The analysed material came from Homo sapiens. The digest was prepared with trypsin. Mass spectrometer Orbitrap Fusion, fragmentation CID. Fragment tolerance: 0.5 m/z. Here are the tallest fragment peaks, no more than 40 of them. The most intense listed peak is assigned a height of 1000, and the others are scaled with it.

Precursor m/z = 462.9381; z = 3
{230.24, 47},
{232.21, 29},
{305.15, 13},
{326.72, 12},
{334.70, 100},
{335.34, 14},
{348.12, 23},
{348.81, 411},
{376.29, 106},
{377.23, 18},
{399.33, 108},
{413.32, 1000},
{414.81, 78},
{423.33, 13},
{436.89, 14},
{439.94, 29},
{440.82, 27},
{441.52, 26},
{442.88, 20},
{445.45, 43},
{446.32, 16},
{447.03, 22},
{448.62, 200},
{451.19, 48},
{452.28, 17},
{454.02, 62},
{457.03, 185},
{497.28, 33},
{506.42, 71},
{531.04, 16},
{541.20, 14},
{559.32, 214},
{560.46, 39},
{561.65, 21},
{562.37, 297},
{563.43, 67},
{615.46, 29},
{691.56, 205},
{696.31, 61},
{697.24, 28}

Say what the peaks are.
y1 +K[TMT6plex]	376.29
y2^2+ +S	232.21
y3 +V	562.37
y4 +E	691.56
y5^2+ +H	414.81
b3 +[TMT6plex]-ESL	559.32
b4 +H	696.31
b4^2+	348.81
b5^2+ +E	413.32
b7-H2O^2+	497.28
precursor-H2O^3+	457.03
y1 isotope	377.23
b3 isotope	560.46
y3 isotope	563.43
b4 isotope	697.24

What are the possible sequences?
[TMT6plex]-ESLHEVSK[TMT6plex] (99%)

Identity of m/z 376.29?
The ion at m/z 376.29 is y1, corresponding to the last residue (K), charge 1+.

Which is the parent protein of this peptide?
Mitochondrial import inner membrane translocase subunit TIM44 (TIMM44, O43615), residues 131 to 138.